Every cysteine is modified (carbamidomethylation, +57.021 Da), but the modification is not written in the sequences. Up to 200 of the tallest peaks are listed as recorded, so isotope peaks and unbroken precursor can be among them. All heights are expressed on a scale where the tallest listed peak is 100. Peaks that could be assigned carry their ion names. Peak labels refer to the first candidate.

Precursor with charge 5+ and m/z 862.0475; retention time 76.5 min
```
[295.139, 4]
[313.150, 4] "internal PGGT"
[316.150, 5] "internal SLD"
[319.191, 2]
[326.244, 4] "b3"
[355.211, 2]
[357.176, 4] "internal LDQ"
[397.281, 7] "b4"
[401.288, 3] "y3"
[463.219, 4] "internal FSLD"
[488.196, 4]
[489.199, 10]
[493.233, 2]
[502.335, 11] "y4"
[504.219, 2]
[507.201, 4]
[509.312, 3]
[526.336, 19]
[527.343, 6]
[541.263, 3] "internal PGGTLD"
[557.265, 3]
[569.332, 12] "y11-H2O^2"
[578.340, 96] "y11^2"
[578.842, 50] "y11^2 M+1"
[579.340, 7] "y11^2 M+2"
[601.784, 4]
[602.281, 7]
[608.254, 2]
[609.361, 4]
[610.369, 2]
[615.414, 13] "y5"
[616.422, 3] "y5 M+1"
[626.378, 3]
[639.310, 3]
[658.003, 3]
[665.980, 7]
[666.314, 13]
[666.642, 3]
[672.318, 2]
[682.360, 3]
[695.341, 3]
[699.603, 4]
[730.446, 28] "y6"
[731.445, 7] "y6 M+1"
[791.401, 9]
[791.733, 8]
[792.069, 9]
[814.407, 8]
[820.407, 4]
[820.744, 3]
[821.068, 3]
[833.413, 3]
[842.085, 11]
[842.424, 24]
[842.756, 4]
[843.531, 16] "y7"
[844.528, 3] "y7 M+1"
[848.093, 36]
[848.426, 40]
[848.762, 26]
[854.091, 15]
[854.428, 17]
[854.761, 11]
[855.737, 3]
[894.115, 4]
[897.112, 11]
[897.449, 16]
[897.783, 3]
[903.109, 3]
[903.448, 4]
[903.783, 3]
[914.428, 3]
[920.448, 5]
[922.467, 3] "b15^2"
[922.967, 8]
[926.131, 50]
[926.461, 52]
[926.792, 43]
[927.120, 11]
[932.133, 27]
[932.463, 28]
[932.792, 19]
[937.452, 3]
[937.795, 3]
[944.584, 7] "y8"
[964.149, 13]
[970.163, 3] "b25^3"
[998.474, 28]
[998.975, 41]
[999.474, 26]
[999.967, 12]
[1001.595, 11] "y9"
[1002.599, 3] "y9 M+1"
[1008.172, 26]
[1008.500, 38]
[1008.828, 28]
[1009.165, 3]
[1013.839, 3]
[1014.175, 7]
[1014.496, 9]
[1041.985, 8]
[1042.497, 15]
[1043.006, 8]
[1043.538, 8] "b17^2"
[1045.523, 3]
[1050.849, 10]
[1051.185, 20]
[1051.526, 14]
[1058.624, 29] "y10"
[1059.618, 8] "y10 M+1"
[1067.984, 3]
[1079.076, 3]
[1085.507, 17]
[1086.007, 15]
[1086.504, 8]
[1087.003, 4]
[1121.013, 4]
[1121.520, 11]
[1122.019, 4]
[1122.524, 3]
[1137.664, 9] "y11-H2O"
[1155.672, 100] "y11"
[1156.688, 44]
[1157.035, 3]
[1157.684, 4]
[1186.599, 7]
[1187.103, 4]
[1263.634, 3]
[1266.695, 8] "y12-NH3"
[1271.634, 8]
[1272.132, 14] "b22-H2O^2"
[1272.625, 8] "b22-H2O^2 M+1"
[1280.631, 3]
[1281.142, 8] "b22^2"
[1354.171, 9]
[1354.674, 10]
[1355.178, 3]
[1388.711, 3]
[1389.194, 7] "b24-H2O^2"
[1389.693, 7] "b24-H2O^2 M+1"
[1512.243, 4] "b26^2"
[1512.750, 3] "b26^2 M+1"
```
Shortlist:
1. VLLALFCHEPCRPLHQ[Deamidated]LATDSTFSLDQPGGTLDLTLIR [0.25]
2. VLLALFCHEPCR[Deamidated]PLHQLATDSTFSLDQPGGTLDLTLIR [0.05]
Neutral mass: 4305.201 Da

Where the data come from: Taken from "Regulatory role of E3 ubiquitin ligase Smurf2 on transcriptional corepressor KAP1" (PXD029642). organism=Homo sapiens. Sample details: strain: HEK293T; material: cells; genotype: FLAG-KAP1 overexpression. Proteolytic enzyme: trypsin. MS instrument: Q Exactive | fragmentation: HCD.